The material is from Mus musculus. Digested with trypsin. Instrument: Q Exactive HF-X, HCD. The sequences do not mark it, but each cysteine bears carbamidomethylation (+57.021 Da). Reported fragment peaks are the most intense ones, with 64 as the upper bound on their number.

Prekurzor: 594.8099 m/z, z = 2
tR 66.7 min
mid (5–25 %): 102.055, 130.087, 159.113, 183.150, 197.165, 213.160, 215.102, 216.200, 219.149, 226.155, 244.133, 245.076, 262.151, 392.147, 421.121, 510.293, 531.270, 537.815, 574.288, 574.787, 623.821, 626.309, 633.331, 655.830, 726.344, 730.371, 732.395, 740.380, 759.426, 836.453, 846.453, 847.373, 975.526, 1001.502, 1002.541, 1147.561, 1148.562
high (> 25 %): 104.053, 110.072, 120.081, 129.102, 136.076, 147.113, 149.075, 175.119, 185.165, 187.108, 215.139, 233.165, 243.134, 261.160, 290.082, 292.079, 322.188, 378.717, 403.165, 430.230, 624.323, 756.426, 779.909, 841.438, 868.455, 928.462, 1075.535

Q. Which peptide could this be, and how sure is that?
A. IFSTTESYLK (prob. 0.99)

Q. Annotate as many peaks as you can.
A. 102.055 imm E, 120.081 imm F, 129.102 y(1)-H2O, 130.087 y(1)-NH3, 136.076 imm Y, 147.113 y(1), 233.165 a(2), 261.160 b(2), 510.293 y(4), 740.380 y(6), 841.438 y(7), 928.462 y(8), 1075.535 y(9)
Likely also present: MCEIVFEDPKTPGEK (3+), giving 292.079 b(2), 421.121 b(3), 430.230 y(4), 756.426 y(7), 1147.561 y(10)